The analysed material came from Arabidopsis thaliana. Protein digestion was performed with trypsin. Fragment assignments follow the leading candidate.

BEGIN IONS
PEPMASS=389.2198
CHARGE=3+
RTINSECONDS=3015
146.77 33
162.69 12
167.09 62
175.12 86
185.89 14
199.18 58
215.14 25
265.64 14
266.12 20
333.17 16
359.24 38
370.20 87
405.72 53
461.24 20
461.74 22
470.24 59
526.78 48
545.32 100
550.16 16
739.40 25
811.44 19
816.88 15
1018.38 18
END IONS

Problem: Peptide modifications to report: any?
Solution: Modified: yes (carbamidomethylation on H5).

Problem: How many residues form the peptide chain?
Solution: A total of 9 residues.

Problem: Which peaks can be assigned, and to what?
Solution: y1 = 175.12; y3 = 359.24; y4 = 545.32; y5 = 739.40; y5++ = 370.20; y6++ = 405.72; y7++ = 470.24; y8++ = 526.78; y7-H2O++ = 461.24; a2 = 199.18; int. AH[Carbamidomethyl] = 266.12; y7-H2O++ isotope = 461.74

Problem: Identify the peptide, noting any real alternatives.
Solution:
  LLEAH[Carbamidomethyl]WAIR (confidence 90%)

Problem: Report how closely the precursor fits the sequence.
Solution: Calculation gives m/z 389.2207, hence an error of -2.4 ppm.

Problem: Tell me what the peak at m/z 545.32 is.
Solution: The peak at m/z 545.32 comes from y4, that is, the last 4 residues (WAIR), charge 1+.

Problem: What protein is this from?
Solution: ATP-dependent helicase BRM (BRM, Q6EVK6), residues 804 to 812; the same sequence is also encoded elsewhere (other genes: 3).

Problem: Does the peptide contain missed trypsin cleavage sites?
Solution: It has none.